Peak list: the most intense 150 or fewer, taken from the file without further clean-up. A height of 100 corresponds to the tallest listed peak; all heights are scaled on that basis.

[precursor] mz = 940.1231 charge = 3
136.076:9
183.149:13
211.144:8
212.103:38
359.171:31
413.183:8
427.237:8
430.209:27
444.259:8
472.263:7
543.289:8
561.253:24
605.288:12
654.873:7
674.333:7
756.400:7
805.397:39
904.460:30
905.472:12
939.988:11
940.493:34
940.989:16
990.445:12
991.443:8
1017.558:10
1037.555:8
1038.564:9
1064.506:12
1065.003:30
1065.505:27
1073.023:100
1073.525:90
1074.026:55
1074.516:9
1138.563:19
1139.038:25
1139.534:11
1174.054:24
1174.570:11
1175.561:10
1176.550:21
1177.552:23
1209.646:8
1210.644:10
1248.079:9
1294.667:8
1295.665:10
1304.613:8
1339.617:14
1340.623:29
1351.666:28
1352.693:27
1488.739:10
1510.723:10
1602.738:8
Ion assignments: {"605.288": "y5", "805.397": "y7", "904.460": "y8", "1017.558": "y9", "1294.667": "y11", "1351.666": "y12", "1488.739": "y13", "1073.023": "y19²⁺", "1138.563": "y20²⁺", "1174.054": "y21²⁺", "1304.613": "y23²⁺", "211.144": "b2", "472.263": "b4", "543.289": "b5", "674.333": "b6", "1064.506": "y19-NH3²⁺", "183.149": "a2", "444.259": "a4", "212.103": "internal-PN", "359.171": "internal-PNF", "430.209": "internal-PNFA", "561.253": "internal-PNFAM", "136.076": "imm. Y", "1065.003": "y19-NH3²⁺ iso1", "1065.505": "y19-NH3²⁺ iso2", "1073.525": "y19²⁺ iso1", "1074.026": "y19²⁺ iso2", "1295.665": "y11 iso1"}
Ranking:
1. LPNFAMPSLMNNHGNYIVSLGNVC(+57.02)R (0.90)
PTMs: carbamidomethylation on C24
Theoretical neutral mass: 2817.3513 Da
Error: -1.4 ppm
Share of listed intensity explained: 65%
Bonds covered: 11 of 24
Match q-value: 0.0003
Protein match: Electron transfer flavoprotein-ubiquinone oxidoreductase (BruAb1_0640, Q57EB9)
Taxon: Brucella abortus
Precursor neutral mass: 2817.347 Da
Order taken from the database: L1-P2, N3-F4, P7-N12, N15-Y16, S19-L20, G21-R25

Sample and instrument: The sample originates from Brucella abortus. Experimental condition: strain: 104-M; material: cells. Proteolytic enzyme: trypsin. Measured on Q Exactive.